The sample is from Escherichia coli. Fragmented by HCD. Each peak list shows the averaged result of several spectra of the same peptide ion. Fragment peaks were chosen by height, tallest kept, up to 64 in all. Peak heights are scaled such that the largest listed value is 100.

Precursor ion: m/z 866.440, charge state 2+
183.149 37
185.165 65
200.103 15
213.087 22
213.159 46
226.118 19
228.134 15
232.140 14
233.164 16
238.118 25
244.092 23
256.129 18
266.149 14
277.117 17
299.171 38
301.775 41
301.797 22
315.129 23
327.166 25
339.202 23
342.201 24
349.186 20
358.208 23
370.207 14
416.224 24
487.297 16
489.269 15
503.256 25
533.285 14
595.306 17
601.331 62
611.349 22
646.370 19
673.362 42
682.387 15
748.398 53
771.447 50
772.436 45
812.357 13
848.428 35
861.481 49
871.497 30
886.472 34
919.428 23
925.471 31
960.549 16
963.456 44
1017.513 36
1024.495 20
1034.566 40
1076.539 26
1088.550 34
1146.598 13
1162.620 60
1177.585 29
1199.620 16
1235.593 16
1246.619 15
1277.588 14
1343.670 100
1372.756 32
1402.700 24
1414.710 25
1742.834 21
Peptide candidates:
1. E(pyro)TM(ox)PIGAYVVGLSPSGR [99%]
Mods: cyclisation to pyroglutamate on E1 and oxidation on M3
Elemental formula: C76H122N20O24S
Calculated mass: 1730.8662 Da
Intensity explained: 23%
Bond coverage: 10 of 16
Order not fixed by the main ion series: E1-T2, P4-I5, G6-A7, G11-L12, P14-S15, G16-R17
Peak assignments:
  213.087 b2
  232.140 y2
  339.202 internal PIGA
  416.224 y4
  503.256 y5
  601.331 internal PIGAYV
  673.362 y7
  772.436 y8
  871.497 y9
  1034.566 y10
  1162.620 y12
  1372.756 y14